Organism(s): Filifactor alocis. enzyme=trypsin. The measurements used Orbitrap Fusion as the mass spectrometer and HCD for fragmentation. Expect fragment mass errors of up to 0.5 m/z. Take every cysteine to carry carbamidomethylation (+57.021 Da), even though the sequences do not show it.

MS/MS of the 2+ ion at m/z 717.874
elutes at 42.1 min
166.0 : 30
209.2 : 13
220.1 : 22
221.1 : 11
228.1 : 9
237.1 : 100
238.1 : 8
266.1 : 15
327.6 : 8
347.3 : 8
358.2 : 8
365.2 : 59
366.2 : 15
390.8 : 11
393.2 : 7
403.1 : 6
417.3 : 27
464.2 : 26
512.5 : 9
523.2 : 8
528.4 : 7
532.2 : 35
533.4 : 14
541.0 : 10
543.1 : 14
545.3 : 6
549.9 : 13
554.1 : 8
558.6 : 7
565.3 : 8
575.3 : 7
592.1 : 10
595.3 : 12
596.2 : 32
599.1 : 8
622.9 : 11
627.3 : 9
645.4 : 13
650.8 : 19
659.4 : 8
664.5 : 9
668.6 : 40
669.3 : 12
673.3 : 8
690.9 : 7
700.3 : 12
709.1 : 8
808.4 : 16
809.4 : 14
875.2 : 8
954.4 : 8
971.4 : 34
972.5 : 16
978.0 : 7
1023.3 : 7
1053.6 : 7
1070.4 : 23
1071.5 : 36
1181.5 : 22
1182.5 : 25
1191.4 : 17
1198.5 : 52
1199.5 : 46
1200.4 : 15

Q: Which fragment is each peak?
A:
- a2, 209.2
- y2-H2O, 228.1
- b2, 237.1
- b3, 365.2
- b3 13C, 366.2
- b4, 464.2
- y5, 532.2
- y5 13C, 533.4
- b10++, 595.3
- b5, 627.3
- y6, 645.4
- y11-H2O++, 659.4
- y11++, 668.6
- parent-H2O++, 709.1
- y7, 808.4
- y8-NH3, 954.4
- y8, 971.4
- y8 13C, 972.5
- y9, 1070.4
- y10-NH3, 1181.5
- y10, 1198.5
- y10 13C, 1199.5

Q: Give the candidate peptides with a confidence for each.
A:
* VHQVYYIDNGVK (99%)

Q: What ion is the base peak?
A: The signal at m/z 237.1 corresponds to b2, namely the first 2 residues (VH), charge 1+.

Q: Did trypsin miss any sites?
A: Missed sites: 0.